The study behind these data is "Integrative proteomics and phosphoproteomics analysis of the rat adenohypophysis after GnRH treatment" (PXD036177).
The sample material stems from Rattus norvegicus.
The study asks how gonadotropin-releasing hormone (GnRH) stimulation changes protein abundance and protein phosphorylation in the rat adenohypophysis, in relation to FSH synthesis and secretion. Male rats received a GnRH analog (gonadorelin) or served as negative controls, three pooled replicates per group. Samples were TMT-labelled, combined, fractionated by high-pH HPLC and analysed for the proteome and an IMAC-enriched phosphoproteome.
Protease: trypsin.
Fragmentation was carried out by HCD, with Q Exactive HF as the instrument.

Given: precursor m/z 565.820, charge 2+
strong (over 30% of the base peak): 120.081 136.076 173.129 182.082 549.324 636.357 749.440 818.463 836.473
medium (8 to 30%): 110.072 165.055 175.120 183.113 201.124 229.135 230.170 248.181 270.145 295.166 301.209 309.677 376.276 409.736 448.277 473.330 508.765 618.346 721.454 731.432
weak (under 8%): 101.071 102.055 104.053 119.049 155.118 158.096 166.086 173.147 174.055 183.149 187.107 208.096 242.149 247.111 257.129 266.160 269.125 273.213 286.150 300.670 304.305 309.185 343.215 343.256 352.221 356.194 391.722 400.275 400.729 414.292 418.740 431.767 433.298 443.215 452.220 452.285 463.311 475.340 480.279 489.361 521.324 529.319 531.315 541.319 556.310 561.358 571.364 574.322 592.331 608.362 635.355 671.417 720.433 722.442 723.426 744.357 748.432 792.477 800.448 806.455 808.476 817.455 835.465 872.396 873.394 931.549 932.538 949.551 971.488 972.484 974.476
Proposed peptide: (+229.16)-AFTSISLY, probability 99%
Matched intensity: 63%
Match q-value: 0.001
Protein: Laminin subunit alpha-4 (Lama4, F1LTF8)
Position in protein: 850-857
Peak assignments:
182.082: y1
295.166: y2
301.209: b1
448.277: b2
549.324: b3
636.357: b4
749.440: b5
836.473: b6
949.551: b7
531.315: b3-H2O
618.346: b4-H2O
731.432: b5-H2O
818.463: b6-H2O
931.549: b7-H2O
273.213: a1
608.362: a4
808.476: a6
173.129: int. SI-CO
183.113: int. SI-H2O
201.124: int. SI
120.081: imm F
136.076: imm Y
230.170: cleaved tag